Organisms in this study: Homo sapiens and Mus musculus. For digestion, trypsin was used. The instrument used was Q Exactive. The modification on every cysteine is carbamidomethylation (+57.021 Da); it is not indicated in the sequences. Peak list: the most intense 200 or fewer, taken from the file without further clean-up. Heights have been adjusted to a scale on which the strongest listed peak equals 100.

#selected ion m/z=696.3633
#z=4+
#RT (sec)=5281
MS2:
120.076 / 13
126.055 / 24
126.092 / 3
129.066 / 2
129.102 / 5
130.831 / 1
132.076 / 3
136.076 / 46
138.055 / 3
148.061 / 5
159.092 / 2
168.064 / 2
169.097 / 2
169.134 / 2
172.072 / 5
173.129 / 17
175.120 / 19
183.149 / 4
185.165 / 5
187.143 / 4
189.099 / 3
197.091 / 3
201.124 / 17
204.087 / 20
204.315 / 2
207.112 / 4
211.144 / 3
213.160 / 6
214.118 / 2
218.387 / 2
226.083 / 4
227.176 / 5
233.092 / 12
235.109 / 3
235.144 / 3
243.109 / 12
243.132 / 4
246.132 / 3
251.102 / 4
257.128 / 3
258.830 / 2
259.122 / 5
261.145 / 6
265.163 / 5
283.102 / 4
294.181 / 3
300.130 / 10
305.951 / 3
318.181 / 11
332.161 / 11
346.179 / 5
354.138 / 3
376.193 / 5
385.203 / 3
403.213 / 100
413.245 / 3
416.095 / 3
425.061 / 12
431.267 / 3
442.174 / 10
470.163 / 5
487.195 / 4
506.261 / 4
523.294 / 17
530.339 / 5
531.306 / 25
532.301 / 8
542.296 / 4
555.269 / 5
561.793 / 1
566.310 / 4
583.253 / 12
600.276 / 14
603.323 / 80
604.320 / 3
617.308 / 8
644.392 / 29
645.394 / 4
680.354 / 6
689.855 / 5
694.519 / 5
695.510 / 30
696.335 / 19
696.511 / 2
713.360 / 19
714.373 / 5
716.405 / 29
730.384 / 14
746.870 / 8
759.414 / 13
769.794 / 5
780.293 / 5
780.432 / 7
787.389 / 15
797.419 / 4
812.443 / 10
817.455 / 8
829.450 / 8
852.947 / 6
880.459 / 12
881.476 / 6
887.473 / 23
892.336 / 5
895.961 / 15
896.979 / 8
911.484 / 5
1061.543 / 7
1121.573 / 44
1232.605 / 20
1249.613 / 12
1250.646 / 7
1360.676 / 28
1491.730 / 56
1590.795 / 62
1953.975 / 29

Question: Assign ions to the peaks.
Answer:
- y1 +R, 175.12
- y3 +PM, 403.21
- y4 +K, 531.31
- y5 +I, 644.39
- y6 +D, 759.41
- y7 +Q, 887.47
- y9 +SF, 1121.57
- y10 +Q, 1249.61
- y12 +NQ, 1491.73
- y13 +V, 1590.80
- y15++ +SL, 895.96
- y16 +Y, 1953.98
- b2 +NG, 172.07
- b3 +Q, 300.13
- b6 +GFI, 617.31
- b7 +L, 730.38
- b8 +V, 829.45
- y3-H2O, 385.20
- y10-NH3, 1232.61
- y11-NH3, 1360.68
- y11-H2O++, 680.35
- y13-NH3++, 787.39
- b3-NH3, 283.10
- b5-NH3, 487.20
- b6-NH3, 600.28
- b7-NH3, 713.36
- b10-H2O, 1061.54
- int SL-CO, 173.13
- int LV-CO, 185.17
- int SL, 201.12
- int SF-CO, 207.11
- int LV, 213.16
- int VN, 214.12
- int IL, 227.18
- int YS-H2O, 233.09
- int SF, 235.11
- int NQ, 243.11
- int YS, 251.10
- int GFI, 318.18
- int GFIL, 431.27
- Imm-Y, 136.08
- y5 isotope, 645.39

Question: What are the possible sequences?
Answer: NGQGFILVYSLVNQQSFQDIKPMR
Confidence: confident

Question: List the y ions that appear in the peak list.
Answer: y1, y3, y4, y5, y6, y7, y9, y10, y12, y13, y15 and y16.